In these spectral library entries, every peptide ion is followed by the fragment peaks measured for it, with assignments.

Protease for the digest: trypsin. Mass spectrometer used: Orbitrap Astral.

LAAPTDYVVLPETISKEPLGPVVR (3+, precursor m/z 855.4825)
129.102: 0.15
157.133: 0.27 a2
171.113: 0.14 internal LG
175.119: 0.18 y1
185.128: 1.00 b2
216.134: 0.13 internal SK
243.133: 0.16
256.165: 0.21 b3
314.134: 0.37 internal PTD
477.197: 0.25 internal PTDY
576.265: 0.41 internal PTDYV
675.333: 0.22 internal PTDYVV
737.464: 0.54 y7
761.433: 0.55 y14^2+
770.427: 0.20 y21^3+
788.420: 0.27
811.410: 0.14
817.976: 0.48 y15^2+
866.508: 0.28 y8
867.509: 0.41 y16^2+
917.045: 0.20 y17^2+
1056.089: 0.18 y19^2+
1081.631: 0.14 y10
1106.620: 0.15 y20^2+
1155.141: 0.25 y21^2+
1521.858: 0.38 y14
1635.957: 0.15
Match probability: 90%
Other candidates: LAAPSEYVVLPETISKEPLGPVVR (5%)